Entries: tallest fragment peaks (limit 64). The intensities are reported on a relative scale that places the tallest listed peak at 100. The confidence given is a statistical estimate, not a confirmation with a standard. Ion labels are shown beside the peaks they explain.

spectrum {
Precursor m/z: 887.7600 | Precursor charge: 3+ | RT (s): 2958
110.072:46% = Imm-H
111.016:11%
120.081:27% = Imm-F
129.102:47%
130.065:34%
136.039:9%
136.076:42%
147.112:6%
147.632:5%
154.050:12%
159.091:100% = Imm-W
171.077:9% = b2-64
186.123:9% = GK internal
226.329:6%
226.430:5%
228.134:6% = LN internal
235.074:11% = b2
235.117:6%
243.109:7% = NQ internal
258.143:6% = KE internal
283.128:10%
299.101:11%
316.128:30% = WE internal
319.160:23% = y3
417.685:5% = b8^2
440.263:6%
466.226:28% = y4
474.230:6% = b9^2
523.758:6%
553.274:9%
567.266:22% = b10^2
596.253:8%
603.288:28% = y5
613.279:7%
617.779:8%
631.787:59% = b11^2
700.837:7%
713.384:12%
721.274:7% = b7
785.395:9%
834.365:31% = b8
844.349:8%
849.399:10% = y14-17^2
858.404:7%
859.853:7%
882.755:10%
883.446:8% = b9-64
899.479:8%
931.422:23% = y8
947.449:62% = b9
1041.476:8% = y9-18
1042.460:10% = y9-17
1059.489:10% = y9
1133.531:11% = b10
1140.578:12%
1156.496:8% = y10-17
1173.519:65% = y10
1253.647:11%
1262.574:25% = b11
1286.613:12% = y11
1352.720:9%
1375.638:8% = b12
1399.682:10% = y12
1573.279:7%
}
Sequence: SM[+15.9949]GGKEDLIWELLNQAQEHFGKD
Match probability: 99%
Chemical formula: C116H177N31O39S | Monoisotopic mass: 2660.2541 Da | Share of listed intensity explained: 67% | From protein: Serotransferrin (TF, P02787) | Residues: 274-296 | Order not fixed by the main ion series: S1-M2, G3-D7, A16-E18, G21-D23

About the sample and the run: This one is from Homo sapiens. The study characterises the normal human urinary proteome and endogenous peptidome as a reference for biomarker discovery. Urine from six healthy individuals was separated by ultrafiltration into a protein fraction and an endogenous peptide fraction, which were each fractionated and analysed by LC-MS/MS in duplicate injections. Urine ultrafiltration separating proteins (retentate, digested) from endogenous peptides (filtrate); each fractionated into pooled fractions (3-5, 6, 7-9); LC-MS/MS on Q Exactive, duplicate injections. Recorded for this sample: material: urine; clinical group: healthy; extract: protein fraction (ultrafiltration retentate, digested); fraction: fraction 7-9; method: LC-MS/MS, Q Exactive. Peptide fragmentation: HCD.